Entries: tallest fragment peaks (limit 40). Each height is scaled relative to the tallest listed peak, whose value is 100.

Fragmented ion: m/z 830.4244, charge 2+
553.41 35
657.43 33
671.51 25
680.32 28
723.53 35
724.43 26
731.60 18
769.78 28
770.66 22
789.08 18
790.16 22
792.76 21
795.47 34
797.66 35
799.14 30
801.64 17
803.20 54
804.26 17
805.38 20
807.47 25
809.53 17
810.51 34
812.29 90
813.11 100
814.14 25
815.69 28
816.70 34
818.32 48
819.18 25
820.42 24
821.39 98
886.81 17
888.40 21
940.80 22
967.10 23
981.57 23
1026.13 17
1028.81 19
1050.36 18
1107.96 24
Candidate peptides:
1. [Acetyl]-ATHSDPLTELPPPSR | 0.40
Peak assignments:
553.41,y5
723.53,y13^2
795.47,y7
821.39,prec-H2O^2

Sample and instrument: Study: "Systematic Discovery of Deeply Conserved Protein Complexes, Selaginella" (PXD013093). Taxon: Selaginella moellendorffii. Sample details: run type: fraction series; material: green tissue; extract: native protein extract, size exclusion chromatography; fraction: SEC fraction 06. The peptides result from digestion with trypsin. Instrument: Orbitrap Fusion Lumos. Fragment masses are of low resolution, good to about 0.5 m/z.